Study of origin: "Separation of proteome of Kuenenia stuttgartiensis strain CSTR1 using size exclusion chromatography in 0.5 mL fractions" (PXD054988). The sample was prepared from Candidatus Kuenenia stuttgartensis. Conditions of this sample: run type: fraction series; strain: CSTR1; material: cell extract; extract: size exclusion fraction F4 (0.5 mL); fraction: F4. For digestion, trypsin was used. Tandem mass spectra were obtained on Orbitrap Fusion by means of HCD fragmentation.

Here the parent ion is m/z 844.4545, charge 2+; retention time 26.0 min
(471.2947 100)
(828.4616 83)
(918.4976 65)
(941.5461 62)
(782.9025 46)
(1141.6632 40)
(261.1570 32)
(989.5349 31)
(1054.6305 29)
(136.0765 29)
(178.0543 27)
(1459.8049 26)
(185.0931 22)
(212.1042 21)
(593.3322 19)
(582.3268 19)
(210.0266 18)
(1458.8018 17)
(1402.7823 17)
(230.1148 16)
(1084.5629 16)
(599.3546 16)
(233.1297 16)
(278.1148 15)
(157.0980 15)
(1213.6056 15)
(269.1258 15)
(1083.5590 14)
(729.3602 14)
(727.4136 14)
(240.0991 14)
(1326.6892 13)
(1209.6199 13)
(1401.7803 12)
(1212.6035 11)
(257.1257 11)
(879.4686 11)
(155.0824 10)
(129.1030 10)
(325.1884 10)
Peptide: (cam)-ATGPYSLITQQPLGGK 0.65; alternatively other 0.35
Observed mass: 1686.894 Da
Annotation:
* 129.1030 = y1-H2O
* 136.0765 = imm(Y)
* 155.0824 = internal-GP
* 212.1042 = b2-H2O
* 230.1148 = b2
* 257.1257 = internal-QQ
* 261.1570 = y3
* 269.1258 = b3-H2O
* 325.1884 = internal-PLGG
* 471.2947 = y5
* 582.3268 = y6-NH3
* 599.3546 = y6
* 727.4136 = y7
* 729.3602 = b7-H2O
* 828.4616 = y8
* 941.5461 = y9
* 1054.6305 = y10
* 1141.6632 = y11
* 1401.7803 = y13
* 1402.7823 = y13 isotope
* 1458.8018 = y14
* 1459.8049 = y14 isotope